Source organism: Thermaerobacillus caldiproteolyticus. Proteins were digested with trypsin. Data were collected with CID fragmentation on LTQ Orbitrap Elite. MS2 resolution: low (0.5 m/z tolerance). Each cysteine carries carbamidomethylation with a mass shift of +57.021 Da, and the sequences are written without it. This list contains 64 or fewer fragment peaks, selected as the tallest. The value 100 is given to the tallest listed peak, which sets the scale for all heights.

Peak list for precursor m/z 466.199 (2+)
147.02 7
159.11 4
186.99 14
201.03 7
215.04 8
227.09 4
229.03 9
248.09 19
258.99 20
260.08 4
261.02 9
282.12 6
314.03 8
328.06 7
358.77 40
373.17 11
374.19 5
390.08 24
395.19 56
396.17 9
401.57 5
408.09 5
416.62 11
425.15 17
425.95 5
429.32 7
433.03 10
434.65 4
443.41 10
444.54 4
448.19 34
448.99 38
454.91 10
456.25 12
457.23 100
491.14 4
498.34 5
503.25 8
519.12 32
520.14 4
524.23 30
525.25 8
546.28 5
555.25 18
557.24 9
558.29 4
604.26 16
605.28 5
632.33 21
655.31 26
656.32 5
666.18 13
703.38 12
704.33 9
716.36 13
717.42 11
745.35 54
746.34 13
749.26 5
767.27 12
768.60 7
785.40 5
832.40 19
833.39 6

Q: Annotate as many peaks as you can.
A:
147.02  y1 +K
248.09  y2 +T
395.19  y3 +F
524.23  y4 +E
655.31  y5 +M
408.09  b3 +EM[Oxidation]M
258.99  b2-H2O
390.08  b3-H2O
519.12  b4-H2O
666.18  b5-H2O
767.27  b6-H2O
457.23  parent-H2O++
396.17  y3 M+1
520.14  b4-H2O M+1
525.25  y4 M+1
656.32  y5 M+1

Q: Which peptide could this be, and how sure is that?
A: EM[Oxidation]MEFTK 99%

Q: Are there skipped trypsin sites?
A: Missed sites: 0.

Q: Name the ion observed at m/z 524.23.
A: m/z 524.23 is identified as y4, representing the last 4 residues (EFTK), charge 1+.

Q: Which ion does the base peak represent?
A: m/z 457.23 is labelled parent-H2O++, which refers to the whole peptide after loss of water.

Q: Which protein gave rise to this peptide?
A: Flagellin (HNR31_001396, A0A7W0BXJ9), residues 237 to 243.